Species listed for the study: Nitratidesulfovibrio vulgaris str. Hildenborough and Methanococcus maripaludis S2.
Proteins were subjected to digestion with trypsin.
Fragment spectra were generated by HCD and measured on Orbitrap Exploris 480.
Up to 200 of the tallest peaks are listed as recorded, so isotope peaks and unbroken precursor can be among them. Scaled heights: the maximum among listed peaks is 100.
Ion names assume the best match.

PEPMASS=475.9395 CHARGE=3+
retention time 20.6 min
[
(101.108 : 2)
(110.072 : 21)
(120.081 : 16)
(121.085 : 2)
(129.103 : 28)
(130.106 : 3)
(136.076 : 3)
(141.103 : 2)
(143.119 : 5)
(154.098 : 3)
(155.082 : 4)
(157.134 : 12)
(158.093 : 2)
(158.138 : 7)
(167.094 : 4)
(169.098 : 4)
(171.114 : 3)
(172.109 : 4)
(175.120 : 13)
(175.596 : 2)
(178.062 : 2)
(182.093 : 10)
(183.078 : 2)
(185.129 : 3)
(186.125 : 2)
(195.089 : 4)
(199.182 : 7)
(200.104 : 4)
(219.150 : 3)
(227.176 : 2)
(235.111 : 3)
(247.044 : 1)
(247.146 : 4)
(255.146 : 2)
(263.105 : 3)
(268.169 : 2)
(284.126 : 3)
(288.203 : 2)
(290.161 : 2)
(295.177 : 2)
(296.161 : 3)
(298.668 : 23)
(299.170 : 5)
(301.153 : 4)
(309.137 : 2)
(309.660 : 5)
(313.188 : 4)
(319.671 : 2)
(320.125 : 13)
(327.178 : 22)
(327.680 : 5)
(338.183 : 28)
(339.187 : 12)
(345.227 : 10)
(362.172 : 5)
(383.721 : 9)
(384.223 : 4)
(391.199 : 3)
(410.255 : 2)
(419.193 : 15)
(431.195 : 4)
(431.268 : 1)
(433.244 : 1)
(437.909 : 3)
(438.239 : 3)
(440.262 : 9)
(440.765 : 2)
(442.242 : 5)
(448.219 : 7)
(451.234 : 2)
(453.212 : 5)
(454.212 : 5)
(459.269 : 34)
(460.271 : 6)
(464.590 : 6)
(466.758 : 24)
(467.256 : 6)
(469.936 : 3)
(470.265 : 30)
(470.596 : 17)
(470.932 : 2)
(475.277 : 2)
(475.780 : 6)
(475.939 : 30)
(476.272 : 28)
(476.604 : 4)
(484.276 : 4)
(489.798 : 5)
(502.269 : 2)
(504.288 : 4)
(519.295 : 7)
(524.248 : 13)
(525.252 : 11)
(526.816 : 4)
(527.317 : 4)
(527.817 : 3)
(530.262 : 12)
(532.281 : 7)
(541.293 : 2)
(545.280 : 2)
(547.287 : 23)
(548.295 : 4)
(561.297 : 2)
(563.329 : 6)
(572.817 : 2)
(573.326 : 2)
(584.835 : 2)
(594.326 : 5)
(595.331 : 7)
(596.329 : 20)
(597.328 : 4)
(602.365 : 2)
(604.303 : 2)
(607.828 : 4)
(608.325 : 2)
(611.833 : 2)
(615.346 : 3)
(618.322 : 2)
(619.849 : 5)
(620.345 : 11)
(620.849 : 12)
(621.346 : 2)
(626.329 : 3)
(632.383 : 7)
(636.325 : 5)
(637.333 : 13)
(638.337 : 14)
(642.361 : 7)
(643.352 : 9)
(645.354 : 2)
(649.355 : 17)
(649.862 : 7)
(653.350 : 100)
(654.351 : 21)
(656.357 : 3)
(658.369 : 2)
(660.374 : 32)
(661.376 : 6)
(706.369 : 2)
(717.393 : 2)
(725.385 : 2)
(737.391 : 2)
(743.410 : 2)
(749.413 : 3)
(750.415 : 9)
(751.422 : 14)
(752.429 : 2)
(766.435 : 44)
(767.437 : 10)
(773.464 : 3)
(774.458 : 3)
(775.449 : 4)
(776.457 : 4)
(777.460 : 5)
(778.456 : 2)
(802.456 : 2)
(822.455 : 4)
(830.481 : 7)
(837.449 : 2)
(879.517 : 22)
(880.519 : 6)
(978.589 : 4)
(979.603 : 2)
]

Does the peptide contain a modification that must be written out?
No modification to report.

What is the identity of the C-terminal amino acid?
It is arginine (R).

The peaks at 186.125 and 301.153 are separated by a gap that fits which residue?
Taking the difference yields 115.028, in agreement with aspartate (D), residue mass 115.027.

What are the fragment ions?
101.108: a1
110.072: imm H
120.081: imm F
121.085: imm F 13C
143.119: int. IG-CO
158.093: y1-NH3
167.094: int. GH-CO
169.098: b2-NH3
171.114: int. IG
175.120: y1
186.125: b2
195.089: int. GH
199.182: int. LI-CO
219.150: int. FV-CO
227.176: int. LI
235.111: int. DF-CO
247.146: int. FV
263.105: int. DF
284.126: b3-NH3
288.203: y2
298.668: y5 2+
299.170: y5 2+ 13C
301.153: b3
320.125: int. GDF
327.178: y6 2+
327.680: y6 2+ 13C
345.227: y3
362.172: int. DFV
383.721: y7 2+
384.223: y7 2+ 13C
419.193: int. GDFV
431.195: b4-NH3
440.262: y8 2+
440.765: y8 2+ 13C
442.242: y4-NH3
448.219: b4
459.269: y4
460.271: y4 13C
469.936: precursor-H2O 3+
470.265: precursor-NH3 3+
470.596: precursor-NH3 3+ 13C
470.932: precursor-NH3 3+ 13C2
475.939: precursor 3+
476.272: precursor 3+ 13C
476.604: precursor 3+ 13C2
484.276: b9 2+
489.798: y9 2+
519.295: a5
530.262: b5-NH3
541.293: b10 2+
547.287: b5
548.295: b5 13C
561.297: b11-NH3 2+
563.329: y10 2+
596.329: y5
597.328: y5 13C
611.833: y11-H2O 2+
620.849: y11 2+
621.346: y11 2+ 13C
632.383: a6
636.325: y6-NH3
642.361: b6-H2O
643.352: b6-NH3
649.355: y12 2+
649.862: y12 2+ 13C
653.350: y6
654.351: y6 13C
660.374: b6
661.376: b6 13C
749.413: y7-NH3
766.435: y7
767.437: y7 13C
773.464: b7
830.481: b8
879.517: y8
880.519: y8 13C
978.589: y9

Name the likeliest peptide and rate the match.
KGDFVLIGHNGIR
Estimated probability: 99%
Other contenders: none
Probably co-isolated: QAILADYR (2+), giving b2 200.104, b3 313.188, y2 338.183, y3 453.212, y4 524.248, y5 637.333, y6 750.415